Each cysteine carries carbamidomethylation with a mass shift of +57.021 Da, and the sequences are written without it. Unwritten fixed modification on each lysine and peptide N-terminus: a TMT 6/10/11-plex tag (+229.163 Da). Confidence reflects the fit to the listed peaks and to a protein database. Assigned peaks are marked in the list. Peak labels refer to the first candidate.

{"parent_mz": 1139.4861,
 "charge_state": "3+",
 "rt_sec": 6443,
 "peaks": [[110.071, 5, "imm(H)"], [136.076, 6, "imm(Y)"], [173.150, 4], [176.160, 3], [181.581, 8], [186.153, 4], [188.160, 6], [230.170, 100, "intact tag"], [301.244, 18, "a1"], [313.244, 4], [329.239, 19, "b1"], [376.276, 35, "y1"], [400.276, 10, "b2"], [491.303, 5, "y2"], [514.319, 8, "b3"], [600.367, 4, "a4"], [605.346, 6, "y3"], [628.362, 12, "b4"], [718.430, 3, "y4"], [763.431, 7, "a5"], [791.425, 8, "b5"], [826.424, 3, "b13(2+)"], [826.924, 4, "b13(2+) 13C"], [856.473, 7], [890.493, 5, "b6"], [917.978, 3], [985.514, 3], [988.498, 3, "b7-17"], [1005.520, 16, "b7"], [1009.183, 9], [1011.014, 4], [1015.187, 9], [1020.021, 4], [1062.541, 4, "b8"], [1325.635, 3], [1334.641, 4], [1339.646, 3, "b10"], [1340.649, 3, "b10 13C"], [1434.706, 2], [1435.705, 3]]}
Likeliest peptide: VANNYVDGYNVGRIS(+79.97)S(+79.97)HES(+79.97)S(+79.97)INDK (confidence 90%)
Precursor mass error: +1.0 ppm
Intensity explained: 78%
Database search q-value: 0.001
Organism: Plasmodium falciparum
Neutral mass: 3415.436 Da
Residues the ladder does not order: Y9-N10, V11-R13, I14-S20

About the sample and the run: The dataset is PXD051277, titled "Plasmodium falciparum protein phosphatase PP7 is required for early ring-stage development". The sample analysed here came from Plasmodium falciparum 3D7. Sample details: strain: 3D7 DiCre PP7-HA:loxP; material: schizonts (saponin-lysed parasite pellet); medium: RPMI 1640 with Albumax II in human erythrocytes; extract: SMOAC phosphopeptide enrichment, basic reversed-phase fractionation; tmt channels: vehicle (DMSO) vs rapamycin-induced PP7 disruption, 5 each; fraction: fraction 4. Protein cleavage by trypsin. Tandem mass spectra were obtained on Orbitrap Eclipse by means of HCD fragmentation.